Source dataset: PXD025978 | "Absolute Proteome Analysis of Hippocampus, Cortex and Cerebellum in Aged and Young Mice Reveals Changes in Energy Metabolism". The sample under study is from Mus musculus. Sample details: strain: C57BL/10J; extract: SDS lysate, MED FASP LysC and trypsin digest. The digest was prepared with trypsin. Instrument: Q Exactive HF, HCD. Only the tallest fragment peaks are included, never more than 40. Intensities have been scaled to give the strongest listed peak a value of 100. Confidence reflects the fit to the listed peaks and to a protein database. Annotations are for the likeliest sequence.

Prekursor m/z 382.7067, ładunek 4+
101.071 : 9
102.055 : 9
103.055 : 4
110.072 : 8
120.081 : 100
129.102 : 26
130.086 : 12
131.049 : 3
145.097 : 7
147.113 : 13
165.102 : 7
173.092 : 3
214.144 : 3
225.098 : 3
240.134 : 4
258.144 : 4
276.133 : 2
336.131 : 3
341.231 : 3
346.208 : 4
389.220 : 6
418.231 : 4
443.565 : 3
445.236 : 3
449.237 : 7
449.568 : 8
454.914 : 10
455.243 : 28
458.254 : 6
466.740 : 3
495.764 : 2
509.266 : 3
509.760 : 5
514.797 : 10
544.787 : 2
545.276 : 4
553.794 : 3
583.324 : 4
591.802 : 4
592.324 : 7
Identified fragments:
y1 +K: 147.113
y3 +AQ: 346.208
y8(2+): 458.254
y9(2+) +I: 514.797
y10(2+) +H: 583.324
y10(3+): 389.220
y11(3+) +S: 418.231
b2 +FQ: 276.133
b10(2+): 591.802
y1-18: 129.102
y1-17: 130.086
y2-17: 258.144
internal-SH: 225.098
immonium Q: 101.071
immonium E: 102.055
immonium H: 110.072
immonium F: 120.081
Peptide: FQSHIRVQGEAQK, very strong, 99%
Elemental formula: C66H106N22O20 | Mass error: +1.5 ppm | Explained intensity: 64% | Bonds covered: 6 of 12 | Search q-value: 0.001 | Protein: IQ motif and SEC7 domain-containing protein 2 (Iqsec2, Q5DU25) | Protein positions: 830-842